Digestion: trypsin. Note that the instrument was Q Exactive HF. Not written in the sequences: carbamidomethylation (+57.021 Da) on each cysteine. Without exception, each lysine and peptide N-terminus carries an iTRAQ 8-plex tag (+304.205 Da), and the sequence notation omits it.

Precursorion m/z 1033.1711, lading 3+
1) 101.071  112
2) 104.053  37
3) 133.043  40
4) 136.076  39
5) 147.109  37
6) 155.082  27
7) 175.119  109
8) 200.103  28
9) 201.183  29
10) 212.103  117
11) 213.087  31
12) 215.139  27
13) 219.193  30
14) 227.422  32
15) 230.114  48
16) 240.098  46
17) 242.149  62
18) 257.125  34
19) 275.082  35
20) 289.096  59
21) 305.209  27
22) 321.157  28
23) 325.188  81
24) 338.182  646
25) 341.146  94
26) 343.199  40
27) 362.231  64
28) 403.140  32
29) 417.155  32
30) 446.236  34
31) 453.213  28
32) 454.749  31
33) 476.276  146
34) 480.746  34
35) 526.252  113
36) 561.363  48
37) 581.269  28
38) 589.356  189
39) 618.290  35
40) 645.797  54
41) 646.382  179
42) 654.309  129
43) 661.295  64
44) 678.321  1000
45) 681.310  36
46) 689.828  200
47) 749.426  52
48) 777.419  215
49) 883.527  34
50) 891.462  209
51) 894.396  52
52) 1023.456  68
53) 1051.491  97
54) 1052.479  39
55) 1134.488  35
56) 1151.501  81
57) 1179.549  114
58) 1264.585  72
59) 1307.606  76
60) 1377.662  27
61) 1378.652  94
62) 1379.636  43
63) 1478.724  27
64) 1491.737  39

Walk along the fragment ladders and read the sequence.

With m/z 1033.1711 and charge 3+, the precursor has a neutral mass of 3096.491 Da.

y ions: C-terminus first, starting mass water plus a proton (19.018):
y1 175.119: +156.101 = R
y2 338.182: +163.063 = Y
y3 453.213: +115.031 = D
y 581.269: +128.056 = maybe Q, or A + G; order not shown
y 678.321: +97.052 = P
y 894.396: +216.075 = maybe D + T, or E + S; order not shown
y 1023.456: +129.060 = E
y 1151.501: +128.045 = Q
y 1264.585: +113.084 = L/I
y 1377.662: +113.077 = L/I
y 1478.724: +101.062 = T
Beyond the last y ion, up to the whole peptide (MH+): 1618.77 = an open gap

b series, N-terminal end first, starting from the mass of a proton (1.007):
b1 362.231: +361.224 = G with the terminal +304.21
b2 476.276: +114.045 = N
b3 589.356: +113.080 = L/I
b4 646.382: +57.026 = G
b5 777.419: +131.037 = M
b6 891.462: +114.043 = N
b7 1051.491: +160.029 = C(+57.02)
b8 1179.549: +128.058 = Q
b9 1307.606: +128.057 = Q
b10 1378.652: +71.046 = A
b11 1491.737: +113.085 = L/I

Across the two ladders, b 1491.737 to the complement of y 1478.724: 128.05 = Q

Result: GNLGMNCQQALQTLLQE{216.075}P{128.056}DYR, incomplete where a mass is shown. Mass does not tell L from I, so L stands for either.

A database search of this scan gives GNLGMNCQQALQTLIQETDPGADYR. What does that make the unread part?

TD weighs 216.075, for the gap of 216.075.
GA weighs 128.059, for the gap of 128.056.
Whole peptide: calculated 3096.491 Da, measured 3096.491.

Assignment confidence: 99%
Explained peaks:
  101.07 Imm-Q
  104.05 Imm-M
  133.04 Imm-C(cam)
  136.08 Imm-Y
  155.08 internal PG
  175.12 y1
  200.10 internal QA
  212.10 internal QT-18
  213.09 internal DP
  215.14 internal TL
  230.11 internal QT
  242.15 internal LQ
  257.13 internal QQ
  275.08 internal NC
  289.10 internal CQ
  321.16 y2-17
  325.19 internal LQT-18
  338.18 y2
  341.15 internal DPGA
  343.20 internal LQT
  362.23 b1
  403.14 internal NCQ
  417.16 internal CQQ
  453.21 y3
  476.28 b2
  561.36 a3
  581.27 y5
  589.36 b3
  646.38 b4
  661.30 y6-17
  678.32 y6
  749.43 a5
  777.42 b5
  891.46 b6
  894.40 y8
  1023.46 y9
  1051.49 b7
  1134.49 y10-17
  1151.50 y10
  1179.55 b8
  1264.59 y11
  1307.61 b9
  1377.66 y12
  1378.65 b10
  1478.72 y13
  1491.74 b11